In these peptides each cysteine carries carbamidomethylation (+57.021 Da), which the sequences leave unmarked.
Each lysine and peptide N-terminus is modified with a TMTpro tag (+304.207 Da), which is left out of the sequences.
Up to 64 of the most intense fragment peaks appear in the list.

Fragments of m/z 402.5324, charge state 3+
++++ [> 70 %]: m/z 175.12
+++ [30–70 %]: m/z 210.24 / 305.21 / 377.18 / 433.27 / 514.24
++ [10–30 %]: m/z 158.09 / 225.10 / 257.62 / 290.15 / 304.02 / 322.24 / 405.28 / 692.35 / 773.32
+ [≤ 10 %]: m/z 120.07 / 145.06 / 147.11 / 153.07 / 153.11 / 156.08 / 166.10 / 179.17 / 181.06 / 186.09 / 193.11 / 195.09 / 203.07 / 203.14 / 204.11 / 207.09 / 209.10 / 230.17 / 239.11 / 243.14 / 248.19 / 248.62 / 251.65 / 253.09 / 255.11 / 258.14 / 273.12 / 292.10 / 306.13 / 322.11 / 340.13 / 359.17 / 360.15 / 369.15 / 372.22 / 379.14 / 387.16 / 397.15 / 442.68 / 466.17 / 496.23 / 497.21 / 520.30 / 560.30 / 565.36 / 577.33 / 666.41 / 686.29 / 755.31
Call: QSGDHSDR
Posterior probability: 99%
Other possibilities: -
Chemical formula: C41[13C]7H77N15[15N]2O19 | Share of listed intensity explained: 70% | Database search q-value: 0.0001 | Protein: Acyl-coenzyme A oxidase (Acox3, A0A8I6AGJ0) | Residues: 385-392 | Precursor neutral mass: 1204.575 Da | Order not fixed by the main ion series: none
Assignments: 145.06: int(SG) | 158.09: y1-NH3 | 175.12: y1 | 203.07: int(SD) | 207.09: int(HS-H2O) | 225.10: int(HS) | 248.62: y4-H2O++ | 253.09: int(DH) | 257.62: y4++ | 273.12: y2-NH3 | 290.15: y2 | 305.21: cleaved tag | 306.13: y5-H2O++ | 322.11: int(DHS-H2O) | 340.13: int(DHS) | 359.17: y3-H2O | 360.15: y3-NH3 | 377.18: y3 | 387.16: y7++ | 397.15: int(SGDH) | 405.28: a1 | 433.27: b1 | 496.23: y4-H2O | 497.21: y4-NH3 | 514.24: y4 | 520.30: b2 | 560.30: b3-NH3 | 577.33: b3 | 686.29: y6 | 692.35: b4 | 755.31: y7-H2O | 773.32: y7

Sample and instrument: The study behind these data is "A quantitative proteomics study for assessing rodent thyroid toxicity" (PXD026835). Sample from Rattus norvegicus. Sample details: strain: Wistar (RjHan:WI), male; material: liver; fraction: 2. Enzymatic digestion was performed using trypsin. For these measurements the instrument was Q Exactive HF and fragmentation was done by HCD.